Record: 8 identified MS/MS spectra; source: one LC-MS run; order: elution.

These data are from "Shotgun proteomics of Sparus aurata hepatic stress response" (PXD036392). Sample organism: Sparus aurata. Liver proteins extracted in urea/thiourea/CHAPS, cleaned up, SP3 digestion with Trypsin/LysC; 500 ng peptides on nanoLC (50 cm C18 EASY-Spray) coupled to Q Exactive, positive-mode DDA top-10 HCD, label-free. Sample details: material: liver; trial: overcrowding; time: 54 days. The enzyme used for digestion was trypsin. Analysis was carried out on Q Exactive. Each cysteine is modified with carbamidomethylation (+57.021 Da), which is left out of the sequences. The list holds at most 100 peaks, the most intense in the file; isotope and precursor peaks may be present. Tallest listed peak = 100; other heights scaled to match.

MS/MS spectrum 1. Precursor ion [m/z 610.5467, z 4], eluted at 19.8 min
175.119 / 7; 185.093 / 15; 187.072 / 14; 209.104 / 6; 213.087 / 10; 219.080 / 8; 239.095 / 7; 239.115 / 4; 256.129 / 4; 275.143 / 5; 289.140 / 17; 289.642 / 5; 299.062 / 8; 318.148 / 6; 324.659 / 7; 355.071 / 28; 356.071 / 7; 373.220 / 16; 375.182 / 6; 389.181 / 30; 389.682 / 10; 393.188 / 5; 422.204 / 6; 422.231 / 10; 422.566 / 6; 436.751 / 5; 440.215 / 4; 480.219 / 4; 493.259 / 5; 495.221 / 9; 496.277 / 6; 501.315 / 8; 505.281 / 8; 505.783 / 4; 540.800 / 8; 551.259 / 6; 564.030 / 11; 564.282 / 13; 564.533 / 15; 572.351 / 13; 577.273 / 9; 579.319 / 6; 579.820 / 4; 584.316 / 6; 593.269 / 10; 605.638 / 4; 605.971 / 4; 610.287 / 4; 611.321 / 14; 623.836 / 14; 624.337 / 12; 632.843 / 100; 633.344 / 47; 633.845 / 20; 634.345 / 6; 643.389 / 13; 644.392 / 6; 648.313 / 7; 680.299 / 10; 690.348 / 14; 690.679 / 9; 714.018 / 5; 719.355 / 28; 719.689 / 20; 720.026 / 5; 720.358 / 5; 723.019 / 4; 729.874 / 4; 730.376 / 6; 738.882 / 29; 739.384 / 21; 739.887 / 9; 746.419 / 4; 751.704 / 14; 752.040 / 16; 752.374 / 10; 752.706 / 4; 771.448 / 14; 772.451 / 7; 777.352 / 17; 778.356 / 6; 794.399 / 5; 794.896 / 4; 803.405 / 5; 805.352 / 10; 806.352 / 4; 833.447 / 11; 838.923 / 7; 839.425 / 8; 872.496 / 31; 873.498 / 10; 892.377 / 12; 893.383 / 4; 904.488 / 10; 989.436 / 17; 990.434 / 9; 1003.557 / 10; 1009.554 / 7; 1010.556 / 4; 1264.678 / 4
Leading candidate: ADPSGPTHAEPDPSAHTQAAKPTR
Estimated probability: 99%
Labelled peaks:
  175.119 y1
  185.093 internal PS
  187.072 b2
  209.104 internal HA
  213.087 internal DP
  239.115 internal TH
  256.129 a3
  373.220 y3
  393.188 internal GPTH
  422.231 y12^3
  422.566 y12^3 13C
  436.751 y8^2
  440.215 internal PSGPT
  496.277 y9-H2O^2
  501.315 y4
  505.281 y9^2
  505.783 y9^2 13C
  540.800 y10^2
  564.030 y22^4
  564.282 y22^4 13C
  564.533 y22^4 13C2
  572.351 y5
  577.273 internal PSGPTH
  584.316 y11^2
  623.836 y12-H2O^2
  624.337 y12-H2O^2 13C
  632.843 y12^2
  633.344 y12^2 13C
  633.845 y12^2 13C2
  634.345 y12^2 13C3
  643.389 y6
  644.392 y6 13C
  680.299 b14^2
  719.355 y21^3
  719.689 y21^3 13C
  720.026 y21^3 13C2
  720.358 y21^3 13C3
  729.874 y14-H2O^2
  730.376 y14-NH3^2
  738.882 y14^2
  739.384 y14^2 13C
  739.887 y14^2 13C2
  751.704 y22^3
  752.040 y22^3 13C
  752.374 y22^3 13C2
  752.706 y22^3 13C3
  771.448 y7
  772.451 y7 13C
  794.399 y15-H2O^2
  794.896 y15-H2O^2 13C
  803.405 y15^2
  838.923 y16^2
  839.425 y16^2 13C
  872.496 y8
  873.498 y8 13C
  1009.554 y9
  1010.556 y9 13C
  1264.678 y12

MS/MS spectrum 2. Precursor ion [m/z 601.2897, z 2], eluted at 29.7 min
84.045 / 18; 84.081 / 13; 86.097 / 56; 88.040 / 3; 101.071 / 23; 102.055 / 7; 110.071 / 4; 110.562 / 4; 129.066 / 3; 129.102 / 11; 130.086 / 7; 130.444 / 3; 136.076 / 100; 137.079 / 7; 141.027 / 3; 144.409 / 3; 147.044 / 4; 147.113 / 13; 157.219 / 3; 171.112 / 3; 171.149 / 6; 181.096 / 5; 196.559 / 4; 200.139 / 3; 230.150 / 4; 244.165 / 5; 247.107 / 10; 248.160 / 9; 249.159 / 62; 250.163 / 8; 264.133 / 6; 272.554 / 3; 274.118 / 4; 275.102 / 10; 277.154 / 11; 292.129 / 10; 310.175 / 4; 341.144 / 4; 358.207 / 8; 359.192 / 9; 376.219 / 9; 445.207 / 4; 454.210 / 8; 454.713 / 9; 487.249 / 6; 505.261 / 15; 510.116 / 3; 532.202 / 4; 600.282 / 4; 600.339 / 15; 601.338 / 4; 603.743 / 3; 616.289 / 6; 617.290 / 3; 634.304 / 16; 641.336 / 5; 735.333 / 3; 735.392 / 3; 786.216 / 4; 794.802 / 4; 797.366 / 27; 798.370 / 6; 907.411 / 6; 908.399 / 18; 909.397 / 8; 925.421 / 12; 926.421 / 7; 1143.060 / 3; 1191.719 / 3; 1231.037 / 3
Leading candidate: LYQYEEQTK
Estimated probability: 99%
Labelled peaks:
  84.045 E-H2O immonium
  84.081 K-NH3 immonium
  86.097 L/I immonium
  101.071 Q immonium
  102.055 E immonium
  129.102 y1-H2O
  130.086 y1-NH3
  136.076 Y immonium
  137.079 Y immonium 13C
  147.113 y1
  230.150 y2-H2O
  248.160 y2
  249.159 a2
  250.163 a2 13C
  264.133 internal YQ-CO
  277.154 b2
  292.129 internal YQ
  358.207 y3-H2O
  359.192 y3-NH3
  376.219 y3
  454.210 y7-H2O^2
  454.713 y7-H2O^2 13C
  487.249 y4-H2O
  505.261 y4
  616.289 y5-H2O
  617.290 y5-H2O 13C
  634.304 y5
  797.366 y6
  798.370 y6 13C
  907.411 y7-H2O
  908.399 y7-NH3
  909.397 y7-NH3 13C
  925.421 y7
  926.421 y7 13C

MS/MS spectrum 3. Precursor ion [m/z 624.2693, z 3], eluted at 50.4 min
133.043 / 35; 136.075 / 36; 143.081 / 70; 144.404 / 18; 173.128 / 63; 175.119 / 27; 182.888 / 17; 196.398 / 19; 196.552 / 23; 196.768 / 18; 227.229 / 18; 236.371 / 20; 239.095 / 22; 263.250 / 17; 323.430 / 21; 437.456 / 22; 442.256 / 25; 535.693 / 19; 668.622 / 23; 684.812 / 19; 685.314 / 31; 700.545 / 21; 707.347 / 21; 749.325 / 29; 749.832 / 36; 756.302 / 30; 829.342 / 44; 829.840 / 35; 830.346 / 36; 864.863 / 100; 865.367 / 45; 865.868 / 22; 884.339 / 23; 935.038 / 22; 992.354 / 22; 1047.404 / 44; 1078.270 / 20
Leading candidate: AAACECDREAALCFAR
Estimated probability: 90%
Labelled peaks:
  133.043 C(cam) immonium
  143.081 b2
  175.119 y1
  684.812 y11^2
  685.314 y11^2 13C
  749.325 y12^2
  749.832 y12^2 13C
  829.342 y13^2
  829.840 y13^2 13C
  830.346 y13^2 13C2
  864.863 y14^2
  865.367 y14^2 13C
  865.868 y14^2 13C2

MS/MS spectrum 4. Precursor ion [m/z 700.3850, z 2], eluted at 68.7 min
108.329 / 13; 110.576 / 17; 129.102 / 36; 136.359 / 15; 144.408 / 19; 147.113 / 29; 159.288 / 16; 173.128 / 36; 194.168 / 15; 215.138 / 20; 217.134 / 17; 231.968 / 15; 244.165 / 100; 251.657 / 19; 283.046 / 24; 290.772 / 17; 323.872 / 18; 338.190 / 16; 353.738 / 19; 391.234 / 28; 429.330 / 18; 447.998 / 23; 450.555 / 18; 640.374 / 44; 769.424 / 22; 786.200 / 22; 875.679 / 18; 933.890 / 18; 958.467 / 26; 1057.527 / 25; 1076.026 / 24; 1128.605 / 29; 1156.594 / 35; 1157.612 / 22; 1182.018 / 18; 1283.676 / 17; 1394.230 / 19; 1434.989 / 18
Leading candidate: IEMELRADVVPK
Estimated probability: 90%
Labelled peaks:
  129.102 y1-H2O
  147.113 y1
  215.138 a2
  244.165 y2
  958.467 b8
  1057.527 b9
  1128.605 a10
  1156.594 b10

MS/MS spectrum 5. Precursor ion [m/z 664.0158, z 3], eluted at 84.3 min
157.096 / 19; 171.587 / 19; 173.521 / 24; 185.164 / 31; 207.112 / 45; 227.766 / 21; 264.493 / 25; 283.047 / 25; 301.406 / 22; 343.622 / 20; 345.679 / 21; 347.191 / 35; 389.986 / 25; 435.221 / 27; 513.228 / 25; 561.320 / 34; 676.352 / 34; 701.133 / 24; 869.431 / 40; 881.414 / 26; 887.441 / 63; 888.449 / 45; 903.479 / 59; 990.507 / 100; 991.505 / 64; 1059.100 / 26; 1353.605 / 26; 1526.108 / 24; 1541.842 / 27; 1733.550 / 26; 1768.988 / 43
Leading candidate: KLEVSDNTISGGLDTLAEK
Estimated probability: 90%
Labelled peaks:
  347.191 y3
  435.221 b8-H2O^2
  561.320 y5
  676.352 y6
  869.431 b8-H2O
  887.441 b8
  888.449 b8 13C
  903.479 y9
  990.507 y10
  991.505 y10 13C

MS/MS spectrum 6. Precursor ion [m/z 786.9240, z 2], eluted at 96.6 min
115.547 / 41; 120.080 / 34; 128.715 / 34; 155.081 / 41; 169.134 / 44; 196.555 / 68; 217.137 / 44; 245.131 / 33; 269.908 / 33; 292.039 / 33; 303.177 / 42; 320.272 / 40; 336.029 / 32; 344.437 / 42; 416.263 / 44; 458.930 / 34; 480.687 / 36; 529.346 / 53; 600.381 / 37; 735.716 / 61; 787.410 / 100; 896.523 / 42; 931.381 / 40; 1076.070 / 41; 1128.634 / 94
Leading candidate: LMAEGQETLALIQR
Estimated probability: 90%
Labelled peaks:
  217.137 a2
  245.131 b2
  303.177 y2
  416.263 y3
  529.346 y4
  600.381 y5
  1128.634 y10

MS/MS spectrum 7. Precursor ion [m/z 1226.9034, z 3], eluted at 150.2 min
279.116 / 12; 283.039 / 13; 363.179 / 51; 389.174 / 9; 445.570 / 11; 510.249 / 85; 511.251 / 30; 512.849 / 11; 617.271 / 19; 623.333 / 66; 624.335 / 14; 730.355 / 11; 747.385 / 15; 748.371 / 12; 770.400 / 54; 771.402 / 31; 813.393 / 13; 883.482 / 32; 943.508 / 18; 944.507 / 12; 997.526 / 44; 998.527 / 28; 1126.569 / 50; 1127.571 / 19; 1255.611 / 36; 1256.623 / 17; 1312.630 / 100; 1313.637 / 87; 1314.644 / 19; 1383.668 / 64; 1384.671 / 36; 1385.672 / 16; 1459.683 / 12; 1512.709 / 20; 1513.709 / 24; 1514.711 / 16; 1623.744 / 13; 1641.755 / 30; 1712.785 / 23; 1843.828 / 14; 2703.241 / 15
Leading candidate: FMLNGALTIGTMDGANVEMAEEAGEENLFIFGMR
Estimated probability: 90%
Labelled peaks:
  279.116 b2
  363.179 y3
  510.249 y4
  511.251 y4 13C
  617.271 b6-NH3
  623.333 y5
  624.335 y5 13C
  730.355 b7-NH3
  747.385 b7
  770.400 y6
  771.402 y6 13C
  883.482 y7
  943.508 b9-H2O
  944.507 b9-H2O 13C
  997.526 y8
  998.527 y8 13C
  1126.569 y9
  1127.571 y9 13C
  1255.611 y10
  1256.623 y10 13C
  1312.630 y11
  1313.637 y11 13C
  1314.644 y11 13C2
  1383.668 y12
  1384.671 y12 13C
  1385.672 y12 13C2
  1512.709 y13
  1513.709 y13 13C
  1514.711 y13 13C2
  1623.744 y14-H2O
  1641.755 y14
  1712.785 y15
  1843.828 y16

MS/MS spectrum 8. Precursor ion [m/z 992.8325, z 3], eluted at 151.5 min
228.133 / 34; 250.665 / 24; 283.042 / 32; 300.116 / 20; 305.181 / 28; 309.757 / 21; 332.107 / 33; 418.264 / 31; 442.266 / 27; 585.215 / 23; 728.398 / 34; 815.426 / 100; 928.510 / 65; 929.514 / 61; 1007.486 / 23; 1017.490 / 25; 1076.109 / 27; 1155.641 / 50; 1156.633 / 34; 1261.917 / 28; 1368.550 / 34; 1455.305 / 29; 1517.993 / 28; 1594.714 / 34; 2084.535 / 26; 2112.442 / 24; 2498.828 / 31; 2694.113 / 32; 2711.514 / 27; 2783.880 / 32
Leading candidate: STDDTTAEEFRDLLNLNLISYFLASK
Estimated probability: 90%
Labelled peaks:
  228.133 internal LN
  305.181 y3
  332.107 internal TDD
  418.264 y4
  728.398 y6
  815.426 y7
  928.510 y8
  929.514 y8 13C
  1155.641 y10
  1368.550 b12
  1594.714 b14